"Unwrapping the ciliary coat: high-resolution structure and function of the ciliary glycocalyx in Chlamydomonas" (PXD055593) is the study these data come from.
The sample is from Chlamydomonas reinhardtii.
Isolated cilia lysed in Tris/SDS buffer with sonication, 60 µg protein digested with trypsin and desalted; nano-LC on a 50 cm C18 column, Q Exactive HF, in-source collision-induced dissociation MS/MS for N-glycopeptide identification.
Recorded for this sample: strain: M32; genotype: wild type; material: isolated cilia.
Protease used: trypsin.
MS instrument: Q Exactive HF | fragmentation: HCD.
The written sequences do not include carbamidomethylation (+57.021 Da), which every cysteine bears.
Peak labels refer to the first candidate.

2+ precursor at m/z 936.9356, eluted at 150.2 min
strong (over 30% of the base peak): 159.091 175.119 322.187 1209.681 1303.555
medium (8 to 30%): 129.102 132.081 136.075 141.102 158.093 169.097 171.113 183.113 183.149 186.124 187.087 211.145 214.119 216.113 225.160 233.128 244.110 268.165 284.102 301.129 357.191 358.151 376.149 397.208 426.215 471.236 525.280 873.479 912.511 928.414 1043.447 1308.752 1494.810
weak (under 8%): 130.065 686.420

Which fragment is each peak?
136.075 [immonium Y], 158.093 [y1-NH3], 159.091 [immonium W], 171.113 [b2], 175.119 [y1], 186.124 [internal NV-CO], 214.119 [internal NV], 301.129 [internal WN], 322.187 [y2], 357.191 [b3], 358.151 [internal GWN], 376.149 [internal PYD], 471.236 [b4], 928.414 [y7], 1043.447 [y8], 1303.555 [y10]

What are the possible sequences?
LGWNVPYDFNETDFR
P(correct): 99%

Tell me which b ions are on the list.
b2, b3 and b4.

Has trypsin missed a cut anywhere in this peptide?
Zero missed sites.